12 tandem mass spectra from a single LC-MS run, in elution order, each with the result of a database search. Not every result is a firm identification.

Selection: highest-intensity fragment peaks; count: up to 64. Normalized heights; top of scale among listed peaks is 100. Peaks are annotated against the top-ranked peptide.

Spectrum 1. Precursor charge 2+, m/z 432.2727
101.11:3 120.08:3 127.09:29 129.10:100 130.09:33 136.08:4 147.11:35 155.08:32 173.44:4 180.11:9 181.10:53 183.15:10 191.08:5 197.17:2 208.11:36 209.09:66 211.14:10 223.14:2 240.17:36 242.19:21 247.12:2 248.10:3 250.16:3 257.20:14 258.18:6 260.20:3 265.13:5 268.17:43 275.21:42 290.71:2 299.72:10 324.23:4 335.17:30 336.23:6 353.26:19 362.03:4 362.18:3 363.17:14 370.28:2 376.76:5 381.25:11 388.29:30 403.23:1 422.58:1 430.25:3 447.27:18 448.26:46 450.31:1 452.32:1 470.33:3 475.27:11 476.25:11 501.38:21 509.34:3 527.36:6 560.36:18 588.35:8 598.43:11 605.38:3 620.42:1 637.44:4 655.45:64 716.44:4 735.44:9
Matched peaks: 129.10 = y1-H2O, 209.09 = b2, 655.45 = y6, 181.10 = a2, 448.26 = a5, 268.17 = int. GPL, 275.21 = y2, 147.11 = y1, 130.09 = y1-NH3, 155.08 = int. PG, 388.29 = y3, 335.17 = a4, 127.09 = int. PG-CO, 242.19 = int. LK, 501.38 = y4, 363.17 = b4, 257.20 = y2-H2O, 598.43 = y5, 381.25 = int. GPLL, 476.25 = b5, 299.72 = y5++, 183.15 = int. PL-CO, 211.14 = int. PL, 258.18 = y2-NH3, 191.08 = b2-H2O, 376.76 = y7++, 324.23 = int. PLL, 248.10 = b3-H2O, 101.11 = K immonium, 370.28 = y3-H2O, 452.32 = int. PLLK
Candidates:
#1 (-17.03)-QPGPLLKK (confident)

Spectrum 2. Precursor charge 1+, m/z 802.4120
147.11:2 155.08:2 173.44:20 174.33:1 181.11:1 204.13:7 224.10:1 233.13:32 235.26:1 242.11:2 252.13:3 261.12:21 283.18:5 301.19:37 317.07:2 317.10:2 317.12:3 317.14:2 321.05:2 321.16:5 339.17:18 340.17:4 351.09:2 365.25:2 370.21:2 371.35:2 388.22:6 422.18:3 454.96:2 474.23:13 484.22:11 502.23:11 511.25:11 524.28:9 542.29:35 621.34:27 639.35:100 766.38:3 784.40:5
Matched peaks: 639.35 = y7, 301.19 = y3, 542.29 = y6, 233.13 = a2, 621.34 = y7-H2O, 261.12 = b2, 339.17 = int. PPGS, 474.23 = a5, 502.23 = b5, 484.22 = b5-H2O, 524.28 = y6-H2O, 204.13 = y2, 388.22 = y4, 283.18 = y3-H2O, 784.40 = p-H2O, 252.13 = int. PPG, 242.11 = int. PGS, 147.11 = y1, 370.21 = y4-H2O, 155.08 = int. PG, 224.10 = int. PGS-H2O
Candidates:
#1 YPPGSPGK (confident)

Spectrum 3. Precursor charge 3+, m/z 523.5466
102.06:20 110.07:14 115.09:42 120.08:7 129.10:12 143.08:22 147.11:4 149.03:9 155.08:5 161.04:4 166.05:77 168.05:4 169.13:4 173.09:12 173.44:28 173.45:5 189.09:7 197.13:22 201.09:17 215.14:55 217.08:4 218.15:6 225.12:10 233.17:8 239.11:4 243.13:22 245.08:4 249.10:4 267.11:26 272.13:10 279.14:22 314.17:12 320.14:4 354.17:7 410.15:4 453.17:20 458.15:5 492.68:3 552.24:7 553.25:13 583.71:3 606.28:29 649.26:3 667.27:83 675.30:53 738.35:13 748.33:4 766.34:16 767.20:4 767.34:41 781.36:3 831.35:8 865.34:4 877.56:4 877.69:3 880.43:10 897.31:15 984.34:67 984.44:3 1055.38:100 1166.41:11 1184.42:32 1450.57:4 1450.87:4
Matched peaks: none made
Candidates: no reliable match

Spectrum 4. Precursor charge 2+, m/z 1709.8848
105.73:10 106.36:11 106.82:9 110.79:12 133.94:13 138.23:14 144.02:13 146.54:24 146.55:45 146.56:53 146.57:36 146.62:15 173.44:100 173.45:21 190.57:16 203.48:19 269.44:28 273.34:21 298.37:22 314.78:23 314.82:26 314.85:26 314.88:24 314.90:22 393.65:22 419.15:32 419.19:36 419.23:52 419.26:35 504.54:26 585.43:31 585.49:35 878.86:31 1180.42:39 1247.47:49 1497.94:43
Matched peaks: none made
Candidates: no reliable match

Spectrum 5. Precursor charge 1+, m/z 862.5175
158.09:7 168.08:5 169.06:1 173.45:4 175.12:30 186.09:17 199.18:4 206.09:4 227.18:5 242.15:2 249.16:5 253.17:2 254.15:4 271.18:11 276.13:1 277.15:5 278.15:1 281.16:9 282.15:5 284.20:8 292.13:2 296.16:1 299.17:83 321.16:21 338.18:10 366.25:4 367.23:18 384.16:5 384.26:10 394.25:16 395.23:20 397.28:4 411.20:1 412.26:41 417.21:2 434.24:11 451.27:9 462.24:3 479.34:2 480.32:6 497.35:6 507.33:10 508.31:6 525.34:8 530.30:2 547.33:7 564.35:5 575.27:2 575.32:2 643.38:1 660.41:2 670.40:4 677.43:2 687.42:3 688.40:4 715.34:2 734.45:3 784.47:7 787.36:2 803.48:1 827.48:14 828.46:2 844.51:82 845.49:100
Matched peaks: 845.49 = p-NH3, 299.17 = b3, 844.51 = p-H2O, 412.26 = b4, 175.12 = y1, 395.23 = b4-NH3, 186.09 = b2, 394.25 = b4-H2O, 271.18 = a3, 507.33 = b5-H2O, 338.18 = y2, 384.26 = a4, 451.27 = y3, 525.34 = b5, 284.20 = int. GII, 547.33 = y4-NH3, 158.09 = a2, 497.35 = a5, 508.31 = b5-NH3, 249.16 = int. IY-CO, 227.18 = int. II, 277.15 = int. IY, 564.35 = y4, 397.28 = int. GIII, 688.40 = b6, 199.18 = int. II-CO, 670.40 = b6-H2O, 734.45 = y6, 677.43 = y5, 660.41 = y5-NH3
Candidates:
#1 QGIIIYR (fairly confident)

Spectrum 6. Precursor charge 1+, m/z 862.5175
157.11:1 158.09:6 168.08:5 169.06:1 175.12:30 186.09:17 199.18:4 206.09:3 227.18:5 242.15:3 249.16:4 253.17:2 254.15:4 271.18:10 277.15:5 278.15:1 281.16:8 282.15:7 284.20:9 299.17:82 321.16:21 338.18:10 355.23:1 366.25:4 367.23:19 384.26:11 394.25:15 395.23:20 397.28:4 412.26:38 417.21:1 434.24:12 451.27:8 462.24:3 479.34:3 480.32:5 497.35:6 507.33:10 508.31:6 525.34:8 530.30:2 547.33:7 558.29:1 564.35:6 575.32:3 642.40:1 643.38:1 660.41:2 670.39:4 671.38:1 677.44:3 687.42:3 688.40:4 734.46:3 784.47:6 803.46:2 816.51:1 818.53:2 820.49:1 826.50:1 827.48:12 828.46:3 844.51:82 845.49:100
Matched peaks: 845.49 = p-NH3, 844.51 = p-H2O, 299.17 = b3, 412.26 = b4, 175.12 = y1, 395.23 = b4-NH3, 186.09 = b2, 394.25 = b4-H2O, 384.26 = a4, 338.18 = y2, 271.18 = a3, 507.33 = b5-H2O, 284.20 = int. GII, 451.27 = y3, 525.34 = b5, 547.33 = y4-NH3, 564.35 = y4, 508.31 = b5-NH3, 158.09 = a2, 497.35 = a5, 277.15 = int. IY, 227.18 = int. II, 249.16 = int. IY-CO, 670.39 = b6-H2O, 688.40 = b6, 199.18 = int. II-CO, 397.28 = int. GIII, 734.46 = y6, 677.44 = y5, 660.41 = y5-NH3, 157.11 = y1-H2O, 671.38 = b6-NH3
Candidates:
#1 QGIIIYR (fairly confident)

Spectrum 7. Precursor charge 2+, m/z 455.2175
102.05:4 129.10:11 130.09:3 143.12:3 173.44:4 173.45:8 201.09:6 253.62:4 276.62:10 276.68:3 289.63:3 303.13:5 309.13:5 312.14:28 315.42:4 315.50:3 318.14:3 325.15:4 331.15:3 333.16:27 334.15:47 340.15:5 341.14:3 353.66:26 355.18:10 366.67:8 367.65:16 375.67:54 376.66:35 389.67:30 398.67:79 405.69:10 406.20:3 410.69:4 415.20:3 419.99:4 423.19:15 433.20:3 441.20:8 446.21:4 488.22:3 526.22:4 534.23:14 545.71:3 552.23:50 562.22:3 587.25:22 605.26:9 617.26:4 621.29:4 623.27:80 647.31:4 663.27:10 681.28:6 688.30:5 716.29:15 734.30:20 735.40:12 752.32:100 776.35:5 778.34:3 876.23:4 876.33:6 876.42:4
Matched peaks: none made
Candidates: unknown

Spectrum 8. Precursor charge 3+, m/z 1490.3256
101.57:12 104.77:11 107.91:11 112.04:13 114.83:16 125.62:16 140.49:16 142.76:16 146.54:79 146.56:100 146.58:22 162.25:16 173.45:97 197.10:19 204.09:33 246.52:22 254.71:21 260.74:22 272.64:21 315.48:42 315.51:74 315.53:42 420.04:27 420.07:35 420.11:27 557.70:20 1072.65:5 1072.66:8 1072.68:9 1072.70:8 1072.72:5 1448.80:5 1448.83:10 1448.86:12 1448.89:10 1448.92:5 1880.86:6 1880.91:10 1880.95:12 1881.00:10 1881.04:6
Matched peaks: none made
Candidates: unassigned

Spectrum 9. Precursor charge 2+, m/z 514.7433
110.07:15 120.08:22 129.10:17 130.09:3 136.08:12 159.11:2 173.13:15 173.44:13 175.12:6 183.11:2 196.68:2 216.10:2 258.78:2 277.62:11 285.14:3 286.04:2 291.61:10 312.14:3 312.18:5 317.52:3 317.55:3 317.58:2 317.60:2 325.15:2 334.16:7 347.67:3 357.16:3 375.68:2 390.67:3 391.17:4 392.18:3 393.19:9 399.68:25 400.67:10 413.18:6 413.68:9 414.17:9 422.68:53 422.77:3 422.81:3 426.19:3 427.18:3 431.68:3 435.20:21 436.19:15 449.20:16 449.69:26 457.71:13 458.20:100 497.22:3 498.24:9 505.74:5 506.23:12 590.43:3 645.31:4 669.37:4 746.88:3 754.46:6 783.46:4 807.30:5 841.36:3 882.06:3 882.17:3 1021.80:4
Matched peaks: none made
Candidates: none found

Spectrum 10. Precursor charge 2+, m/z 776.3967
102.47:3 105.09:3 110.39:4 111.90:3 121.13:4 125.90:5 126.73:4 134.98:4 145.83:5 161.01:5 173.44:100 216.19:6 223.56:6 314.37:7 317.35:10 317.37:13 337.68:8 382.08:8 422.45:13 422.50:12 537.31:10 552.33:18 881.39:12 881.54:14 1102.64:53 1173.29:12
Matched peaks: none made
Candidates: no peptide assigned

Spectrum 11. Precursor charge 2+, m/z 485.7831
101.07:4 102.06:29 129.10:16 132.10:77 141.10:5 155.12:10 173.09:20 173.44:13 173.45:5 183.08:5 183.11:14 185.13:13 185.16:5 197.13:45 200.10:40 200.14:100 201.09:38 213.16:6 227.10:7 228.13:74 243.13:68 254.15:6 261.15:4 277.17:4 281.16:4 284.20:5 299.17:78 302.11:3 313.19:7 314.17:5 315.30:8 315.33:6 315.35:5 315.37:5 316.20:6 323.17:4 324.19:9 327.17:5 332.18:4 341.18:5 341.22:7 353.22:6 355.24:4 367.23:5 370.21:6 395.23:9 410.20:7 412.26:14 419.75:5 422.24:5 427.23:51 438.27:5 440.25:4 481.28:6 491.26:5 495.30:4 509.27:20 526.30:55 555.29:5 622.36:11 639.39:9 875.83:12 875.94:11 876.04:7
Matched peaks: 200.14 = a2, 299.17 = b3, 132.10 = y1, 228.13 = b2, 243.13 = y2-H2O, 526.30 = b5, 427.23 = b4, 200.10 = int. AQ, 201.09 = int. AE, 102.06 = E immonium, 509.27 = b5-NH3, 173.09 = int. AE-CO, 412.26 = int. IAQV, 185.13 = int. IA, 622.36 = b6-NH3, 639.39 = b6, 313.19 = int. IAQ, 410.20 = b4-NH3, 341.22 = int. QVL, 213.16 = int. VL, 314.17 = y3-H2O, 284.20 = int. VLA, 183.08 = int. AE-H2O, 185.16 = int. VL-CO, 101.07 = Q immonium, 261.15 = y2, 281.16 = b3-H2O, 332.18 = y3
Candidates:
#1 NIAQVLAEL (confident)

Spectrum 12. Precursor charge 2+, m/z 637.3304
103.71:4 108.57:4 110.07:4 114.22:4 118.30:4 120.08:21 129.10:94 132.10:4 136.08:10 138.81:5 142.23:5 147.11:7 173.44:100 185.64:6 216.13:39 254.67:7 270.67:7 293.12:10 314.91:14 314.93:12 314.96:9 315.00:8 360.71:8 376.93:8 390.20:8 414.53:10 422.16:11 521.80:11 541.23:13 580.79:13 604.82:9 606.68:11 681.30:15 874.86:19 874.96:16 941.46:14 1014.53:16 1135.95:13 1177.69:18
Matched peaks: none made
Candidates: no peptide assigned

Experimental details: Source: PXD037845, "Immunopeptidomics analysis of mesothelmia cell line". Sample origin: Homo sapiens. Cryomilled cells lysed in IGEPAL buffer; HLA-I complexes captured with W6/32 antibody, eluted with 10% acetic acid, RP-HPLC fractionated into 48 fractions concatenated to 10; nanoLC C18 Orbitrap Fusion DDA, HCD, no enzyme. These are peptides measured without any protease digest. For these measurements the instrument was Orbitrap Fusion.